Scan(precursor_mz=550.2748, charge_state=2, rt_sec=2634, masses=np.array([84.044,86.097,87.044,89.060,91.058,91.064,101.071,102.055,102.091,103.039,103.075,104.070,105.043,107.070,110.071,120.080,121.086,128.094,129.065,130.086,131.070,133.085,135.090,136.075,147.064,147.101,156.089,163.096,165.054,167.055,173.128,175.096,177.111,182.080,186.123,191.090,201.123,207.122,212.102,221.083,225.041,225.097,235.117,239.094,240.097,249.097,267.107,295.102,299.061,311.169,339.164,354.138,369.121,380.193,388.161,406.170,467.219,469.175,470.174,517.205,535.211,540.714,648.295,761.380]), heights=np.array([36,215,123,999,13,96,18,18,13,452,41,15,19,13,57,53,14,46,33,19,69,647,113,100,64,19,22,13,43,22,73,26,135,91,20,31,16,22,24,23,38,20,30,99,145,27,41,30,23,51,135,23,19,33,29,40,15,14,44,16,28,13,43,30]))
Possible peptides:
- (-17.03)-QQVLLEHSY 99%
Modifications: cyclisation to pyroglutamate on the N-terminus; Error: +0.4 ppm; Bond coverage: 6 of 8; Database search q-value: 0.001; From protein: THAP domain-containing protein 2 (THAP2, Q9H0W7); Organism: Homo sapiens
Peak labels:
| m/z | ion |
|---|---|
| 86.097 | L/I immonium |
| 240.097 | b2 |
| 339.164 | b3 |
| 136.075 | Y immonium |
| 182.080 | y1 |
| 110.071 | H immonium |
| 311.169 | a3 |
| 648.295 | y5 |
| 406.170 | y3 |
| 84.044 | a1 |
| 380.193 | internal LEH |
| 761.380 | y6 |
| 388.161 | y3-H2O |
| 535.211 | y4 |
| 212.102 | a2 |
| 354.138 | internal EHS |
| 101.071 | Q immonium |
| 102.055 | E immonium |
| 517.205 | y4-H2O |
| 467.219 | internal LEHS |

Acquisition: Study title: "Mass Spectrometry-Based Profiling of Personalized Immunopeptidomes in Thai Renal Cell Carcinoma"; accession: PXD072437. Taxon: Homo sapiens. Conditions of this sample: material: kidney tumour tissue; clinical group: renal cell carcinoma; extract: HLA class I immunopeptides (W6/32 immunoprecipitation); fraction: 3. Prep note: protease digestion skipped. Analysis was carried out on Q Exactive HF.